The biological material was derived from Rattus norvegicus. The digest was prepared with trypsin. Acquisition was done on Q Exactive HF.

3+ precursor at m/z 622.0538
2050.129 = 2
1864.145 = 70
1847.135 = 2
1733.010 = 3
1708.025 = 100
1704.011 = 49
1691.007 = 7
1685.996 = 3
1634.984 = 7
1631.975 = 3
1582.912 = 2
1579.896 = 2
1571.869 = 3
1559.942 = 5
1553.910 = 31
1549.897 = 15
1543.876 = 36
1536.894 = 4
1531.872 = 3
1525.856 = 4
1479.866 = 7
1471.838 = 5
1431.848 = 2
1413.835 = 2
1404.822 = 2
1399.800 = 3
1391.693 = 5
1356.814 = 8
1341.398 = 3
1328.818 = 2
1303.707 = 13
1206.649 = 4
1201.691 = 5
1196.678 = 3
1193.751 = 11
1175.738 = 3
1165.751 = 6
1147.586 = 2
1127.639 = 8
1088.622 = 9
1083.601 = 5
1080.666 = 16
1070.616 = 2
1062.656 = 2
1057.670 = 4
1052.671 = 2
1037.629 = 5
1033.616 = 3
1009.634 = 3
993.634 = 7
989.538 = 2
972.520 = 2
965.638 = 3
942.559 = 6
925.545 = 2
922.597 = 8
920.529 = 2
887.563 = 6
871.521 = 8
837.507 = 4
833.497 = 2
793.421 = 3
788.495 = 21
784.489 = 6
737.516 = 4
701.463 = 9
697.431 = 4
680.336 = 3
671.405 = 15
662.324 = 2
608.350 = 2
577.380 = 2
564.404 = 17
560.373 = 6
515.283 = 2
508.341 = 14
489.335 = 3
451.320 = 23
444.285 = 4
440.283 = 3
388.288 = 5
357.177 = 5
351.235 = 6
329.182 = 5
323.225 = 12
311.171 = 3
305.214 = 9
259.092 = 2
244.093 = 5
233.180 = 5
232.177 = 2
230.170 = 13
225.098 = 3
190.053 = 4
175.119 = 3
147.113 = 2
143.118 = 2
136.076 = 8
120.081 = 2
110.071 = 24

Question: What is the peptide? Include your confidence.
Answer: {"(tmtpro)-K(tmtpro)GQASLYGK(tmtpro)": "high"}

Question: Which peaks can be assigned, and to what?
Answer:
  136.076 Imm-Y
  305.214 whole tag
  451.320 y1
  508.341 y2
  671.405 y3
  737.516 b1
  784.489 y4
  871.521 y5
  922.597 b3
  942.559 y6
  965.638 a4
  993.634 b4
  1052.671 a5
  1062.656 b5-H2O
  1070.616 y7
  1080.666 b5
  1127.639 y8
  1165.751 a6
  1175.738 b6-H2O
  1193.751 b6
  1328.818 a7
  1356.814 b7
  1413.835 b8
  1864.145 prec

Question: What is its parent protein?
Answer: SWI/SNF related, matrix associated, actin dependent regulator of chromatin, subfamily c, member 1 (Predicted), isoform CRA_a (Smarcc1, A6I3D4), residues 345 to 353; number of other genes with the same peptide: 1.

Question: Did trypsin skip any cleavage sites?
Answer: The enzyme failed to cut after K1, giving a count of 1.

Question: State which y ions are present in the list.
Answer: y1, y2, y3, y4, y5, y6, y7 and y8.